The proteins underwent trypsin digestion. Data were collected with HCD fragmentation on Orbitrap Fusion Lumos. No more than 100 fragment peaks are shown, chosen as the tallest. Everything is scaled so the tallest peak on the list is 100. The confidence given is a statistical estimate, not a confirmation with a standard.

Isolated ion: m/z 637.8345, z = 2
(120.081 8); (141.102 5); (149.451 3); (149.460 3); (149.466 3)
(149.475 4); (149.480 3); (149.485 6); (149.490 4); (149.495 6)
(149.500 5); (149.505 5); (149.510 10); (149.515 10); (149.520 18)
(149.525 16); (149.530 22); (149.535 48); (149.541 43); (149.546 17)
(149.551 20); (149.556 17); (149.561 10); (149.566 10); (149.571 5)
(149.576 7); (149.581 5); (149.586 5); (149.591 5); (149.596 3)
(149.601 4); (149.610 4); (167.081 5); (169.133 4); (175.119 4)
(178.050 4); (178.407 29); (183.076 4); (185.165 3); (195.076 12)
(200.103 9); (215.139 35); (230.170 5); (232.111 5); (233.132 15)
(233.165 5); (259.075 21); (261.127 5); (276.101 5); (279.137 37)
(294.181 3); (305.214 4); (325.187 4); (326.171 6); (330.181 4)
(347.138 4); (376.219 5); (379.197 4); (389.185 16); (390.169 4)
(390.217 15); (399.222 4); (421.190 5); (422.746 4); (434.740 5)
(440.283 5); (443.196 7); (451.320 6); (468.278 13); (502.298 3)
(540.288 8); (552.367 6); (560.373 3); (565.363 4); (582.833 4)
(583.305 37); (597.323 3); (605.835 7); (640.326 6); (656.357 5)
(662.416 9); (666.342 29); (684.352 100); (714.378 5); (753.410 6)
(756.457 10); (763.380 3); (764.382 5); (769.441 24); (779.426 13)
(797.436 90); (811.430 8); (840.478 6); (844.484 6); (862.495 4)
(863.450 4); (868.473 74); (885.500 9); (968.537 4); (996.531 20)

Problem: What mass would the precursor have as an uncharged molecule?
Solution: From (m/z − 1.00728) × 2 we get 1273.654 Da.

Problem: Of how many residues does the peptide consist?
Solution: The peptide has 8 residues.

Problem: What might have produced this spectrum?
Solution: (tmtpro)-YDTLAQM(ox)L 99%

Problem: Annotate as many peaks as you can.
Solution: y2-CH4SO at 215.139, y2-H2O at 261.127, y2 at 279.137, intact tag at 305.214, int. AQM(ox) at 347.138, y3-H2O at 389.185, y3-NH3 at 390.169, a1 at 440.283, b1 at 468.278, b2 at 583.305, parent-CH4SO 2+ at 605.835, a3 at 656.357, b3-H2O at 666.342, b3 at 684.352, a4 at 769.441, b4-H2O at 779.426, b4 at 797.436, a5 at 840.478, b5 at 868.473, a6 at 968.537, b6 at 996.531

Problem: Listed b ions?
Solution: b1, b2, b3, b4, b5 and b6.

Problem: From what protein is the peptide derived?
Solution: tRNA (adenine(58)-N(1))-methyltransferase non-catalytic subunit TRM6 (TRMT6, Q9UJA5), residues 185 to 192.

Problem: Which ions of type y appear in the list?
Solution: y2.